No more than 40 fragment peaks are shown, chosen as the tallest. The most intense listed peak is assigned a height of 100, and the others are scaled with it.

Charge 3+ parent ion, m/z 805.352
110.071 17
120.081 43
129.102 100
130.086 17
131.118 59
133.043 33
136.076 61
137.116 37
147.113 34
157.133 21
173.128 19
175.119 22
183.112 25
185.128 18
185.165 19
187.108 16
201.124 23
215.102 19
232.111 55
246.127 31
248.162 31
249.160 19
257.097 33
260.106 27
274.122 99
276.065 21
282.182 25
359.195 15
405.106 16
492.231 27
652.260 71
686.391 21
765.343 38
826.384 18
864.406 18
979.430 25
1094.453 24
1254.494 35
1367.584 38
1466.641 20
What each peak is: 147.113 = y(1), 248.162 = y(2), 492.231 = y(4), 652.260 = y(5), 765.343 = y(6), 864.406 = y(7), 979.430 = y(8), 1094.453 = y(9), 1254.494 = y(10), 1367.584 = y(11), 1466.641 = y(12), 826.384 = y(14) 2+, 274.122 = b(2), 129.102 = y(1)-H2O, 130.086 = y(1)-NH3, 359.195 = y(3)-H2O, 246.127 = a(2), 187.108 = internal DV-CO, 215.102 = internal DV, 232.111 = internal C[+57.0215]V-CO, 260.106 = internal C[+57.0215]V, 276.065 = internal C[+57.0215]D, 405.106 = internal C[+57.0215]DE, 133.043 = imm. C(cam)
ID: IC[+57.0215]VC[+57.0215]DN[+0.9840]GKVLC[+57.0215]DDVIC[+57.0215]DETK (prob. 0.98)
Modified residues: carbamidomethylation on C2, carbamidomethylation on C4, deamidation on N6, carbamidomethylation on C11 and carbamidomethylation on C16
Share of listed intensity explained: 64%
Cleavages seen: 13 of 19
Protein's organism: Homo sapiens
Precursor neutral mass: 2413.034 Da
Order not fixed by the main ion series: I1-C2, V3-N6, G7-K8, D17-E18

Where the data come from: Sample source (organism): Homo sapiens. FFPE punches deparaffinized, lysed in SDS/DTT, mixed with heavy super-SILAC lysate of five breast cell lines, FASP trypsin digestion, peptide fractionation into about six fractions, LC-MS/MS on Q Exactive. Recorded for this sample: material: breast tumour tissue (FFPE) spiked with super-SILAC mix. Cleaved with trypsin. These are HCD spectra.